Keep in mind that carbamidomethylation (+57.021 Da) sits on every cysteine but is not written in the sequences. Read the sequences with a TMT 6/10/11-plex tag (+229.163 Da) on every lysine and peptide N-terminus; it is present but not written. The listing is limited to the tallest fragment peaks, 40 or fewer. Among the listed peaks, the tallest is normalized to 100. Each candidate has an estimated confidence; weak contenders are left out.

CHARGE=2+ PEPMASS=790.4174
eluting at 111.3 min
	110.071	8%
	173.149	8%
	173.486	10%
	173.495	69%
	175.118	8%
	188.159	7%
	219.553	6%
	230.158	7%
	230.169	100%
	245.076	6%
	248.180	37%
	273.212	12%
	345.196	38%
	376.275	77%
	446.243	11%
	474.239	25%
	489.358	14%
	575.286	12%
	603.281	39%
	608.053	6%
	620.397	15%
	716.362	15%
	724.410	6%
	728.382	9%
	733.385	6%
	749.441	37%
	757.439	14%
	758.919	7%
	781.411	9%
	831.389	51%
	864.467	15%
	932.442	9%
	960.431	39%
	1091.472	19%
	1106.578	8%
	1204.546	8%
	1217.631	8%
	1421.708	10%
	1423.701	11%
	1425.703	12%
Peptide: N(deam)EEIDEMIK
Certainty: secure, 99%
Close rivals: none found
Theoretical neutral mass: 1578.8217 Da
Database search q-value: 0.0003
Measured neutral mass: 1578.820 Da
Stretches of unproven order: none
Fragment ions: cleaved tag 230.169 | DE internal 245.076 | b(1) 345.196 | y(1) 376.275 | a(2) 446.243 | b(2) 474.239 | y(2) 489.358 | a(3) 575.286 | b(3) 603.281 | y(3) 620.397 | b(4) 716.362 | y(4) 749.441 | precursor-H2O++ 781.411 | b(5) 831.389 | y(5) 864.467 | a(6) 932.442 | b(6) 960.431 | b(7) 1091.472 | b(8) 1204.546 | y(8)-H2O 1217.631

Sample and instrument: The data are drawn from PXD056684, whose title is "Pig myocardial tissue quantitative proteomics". Sample organism: Sus scrofa domesticus. Recorded for this sample: strain: Large White; material: myocardial tissue. enzyme=trypsin. Peptides were fragmented with HCD and the spectra were recorded on Orbitrap Fusion.